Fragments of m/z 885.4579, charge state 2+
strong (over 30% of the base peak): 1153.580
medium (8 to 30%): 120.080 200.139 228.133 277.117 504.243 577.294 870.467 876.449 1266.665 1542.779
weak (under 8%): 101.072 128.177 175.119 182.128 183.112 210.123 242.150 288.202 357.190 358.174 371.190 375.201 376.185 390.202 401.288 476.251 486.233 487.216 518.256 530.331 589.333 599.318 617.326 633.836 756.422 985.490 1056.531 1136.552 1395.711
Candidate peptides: {"QVFELPADNPEEILR": "firm, 99%"}
PTMs: none
Formula: C79H124N20O26
Mass error: +1.0 ppm
Share of listed intensity explained: 94%
Protein: Diacylglycerol kinase (AXG93_3256s1400, A0A176VKG7)
Location: 112-126
Taxon: Marchantia polymorpha
Peak labels:
1153.580 → y10
277.117 → FE internal
200.139 → a2
1542.779 → y13
228.133 → b2
120.080 → Imm-F
876.449 → parent-H2O^2
504.243 → b4
870.467 → y7
1266.665 → y11
577.294 → y10^2
486.233 → b4-H2O
358.174 → b3-NH3
1395.711 → y12
487.216 → b4-NH3
390.202 → FEL internal
599.318 → b5-H2O
756.422 → y6
375.201 → b3
210.123 → b2-H2O
617.326 → b5
985.490 → y8
633.836 → y11^2
175.119 → y1
1056.531 → y9
589.333 → a5
376.185 → VFE internal
101.072 → a1
357.190 → b3-H2O
288.202 → y2
401.288 → y3
530.331 → y4
1136.552 → y10-NH3
476.251 → a4

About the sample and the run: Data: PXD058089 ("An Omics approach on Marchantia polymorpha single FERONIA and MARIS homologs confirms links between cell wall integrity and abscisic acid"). The sample derives from Marchantia polymorpha. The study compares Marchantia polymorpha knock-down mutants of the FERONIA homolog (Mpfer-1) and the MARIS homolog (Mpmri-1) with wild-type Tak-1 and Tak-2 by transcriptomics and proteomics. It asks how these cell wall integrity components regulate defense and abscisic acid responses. Recorded for this sample: run type: fraction series; material: thallus with rhizoids; pooled conditions: Tak-1, Tak-2, Mpfer-1, Mpmri-1; extract: strong cation exchange fractionation; fraction: SCX fraction 6. Digestion protease: trypsin. Acquisition: HCD on Q Exactive Plus.